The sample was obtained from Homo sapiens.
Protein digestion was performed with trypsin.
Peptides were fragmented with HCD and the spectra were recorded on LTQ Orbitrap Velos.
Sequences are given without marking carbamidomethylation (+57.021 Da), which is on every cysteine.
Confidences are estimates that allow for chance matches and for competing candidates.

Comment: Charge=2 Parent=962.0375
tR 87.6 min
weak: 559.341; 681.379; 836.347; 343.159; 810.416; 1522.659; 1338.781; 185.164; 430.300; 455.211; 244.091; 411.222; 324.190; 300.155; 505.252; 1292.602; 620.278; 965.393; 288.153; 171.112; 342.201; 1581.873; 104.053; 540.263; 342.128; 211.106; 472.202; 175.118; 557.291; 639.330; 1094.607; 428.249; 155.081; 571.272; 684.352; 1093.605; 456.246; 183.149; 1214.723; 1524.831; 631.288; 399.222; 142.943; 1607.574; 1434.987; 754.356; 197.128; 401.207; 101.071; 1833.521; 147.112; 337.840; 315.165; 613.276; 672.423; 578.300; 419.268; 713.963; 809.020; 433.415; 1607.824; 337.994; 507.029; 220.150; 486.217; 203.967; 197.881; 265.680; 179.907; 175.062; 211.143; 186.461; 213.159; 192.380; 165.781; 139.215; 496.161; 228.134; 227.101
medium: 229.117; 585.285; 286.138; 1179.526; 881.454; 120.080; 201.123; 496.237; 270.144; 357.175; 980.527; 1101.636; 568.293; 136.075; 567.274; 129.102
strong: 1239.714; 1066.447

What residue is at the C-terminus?
Lysine, symbol K.

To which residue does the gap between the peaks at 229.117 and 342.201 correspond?
Taking the difference yields 113.084, in agreement with leucine or isoleucine (L/I), residue mass 113.084.

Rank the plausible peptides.
- EVLGDAVPDEILIEAVLK, high

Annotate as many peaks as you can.
147.112 (y1) | 430.300 (y4) | 559.341 (y5) | 672.423 (y6) | 1239.714 (y11) | 1338.781 (y12) | 1524.831 (y14) | 1581.873 (y15) | 229.117 (b2) | 342.201 (b3) | 399.222 (b4) | 585.285 (b6) | 684.352 (b7) | 129.102 (y1-H2O) | 211.106 (b2-H2O) | 324.190 (b3-H2O) | 496.237 (b5-H2O) | 567.274 (b6-H2O) | 201.123 (a2) | 557.291 (a6) | 244.091 (internal-GDA) | 286.138 (internal-LGD) | 300.155 (internal-EAV) | 342.128 (internal-PDE) | 343.159 (internal-GDAV) | 357.175 (internal-LGDA) | 455.211 (internal-PDEI) | 568.293 (internal-PDEIL) | 681.379 (internal-PDEILI)

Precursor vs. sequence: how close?
Since the calculated m/z is 962.0379, the error works out to -0.4 ppm.

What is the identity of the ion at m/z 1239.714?
The peak at m/z 1239.714 is the ion y11, which here means the last 11 residues (PDEILIEAVLK), charge 1+.